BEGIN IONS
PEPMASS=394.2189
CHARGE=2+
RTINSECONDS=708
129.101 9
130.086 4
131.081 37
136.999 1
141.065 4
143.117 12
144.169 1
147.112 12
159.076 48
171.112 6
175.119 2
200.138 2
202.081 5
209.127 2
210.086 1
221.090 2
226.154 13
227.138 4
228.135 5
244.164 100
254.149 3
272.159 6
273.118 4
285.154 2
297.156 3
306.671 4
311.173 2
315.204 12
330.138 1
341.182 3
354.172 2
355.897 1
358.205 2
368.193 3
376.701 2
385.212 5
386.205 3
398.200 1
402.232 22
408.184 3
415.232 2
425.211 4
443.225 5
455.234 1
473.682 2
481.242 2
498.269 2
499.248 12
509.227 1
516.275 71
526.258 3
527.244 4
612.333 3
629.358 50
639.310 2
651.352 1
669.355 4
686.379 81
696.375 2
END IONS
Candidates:
- TGLNSAPK: very strong, 99%
Modified residues: none
Molecular formula: C33H58N10O12
Calculated mass: 786.4236 Da
Mass error: -0.4 ppm
Explained intensity: 92%
Neutral mass: 786.423 Da
Interpreted peaks: 129.101 y1-H2O; 130.086 y1-NH3; 131.081 a2; 141.065 b2-H2O; 143.117 int(GL-CO); 147.112 y1; 159.076 b2; 171.112 int(GL); 200.138 int(LN-CO); 202.081 int(NS); 226.154 y2-H2O; 227.138 y2-NH3; 228.135 int(LN); 244.164 y2; 254.149 b3-H2O; 272.159 b3; 273.118 int(NSA); 285.154 int(GLN); 306.671 y6-NH3 2+; 315.204 y3; 358.205 a4; 368.193 b4-H2O; 385.212 p-H2O 2+; 386.205 b4; 402.232 y4; 498.269 y5-H2O; 499.248 y5-NH3; 516.275 y5; 526.258 b6-H2O; 527.244 b6-NH3; 612.333 y6-NH3; 629.358 y6; 669.355 y7-NH3; 686.379 y7

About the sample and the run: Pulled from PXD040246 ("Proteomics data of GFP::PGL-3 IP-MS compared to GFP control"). This one is from Caenorhabditis elegans. Cleavage enzyme: trypsin. Setup: Orbitrap Exploris 480, HCD.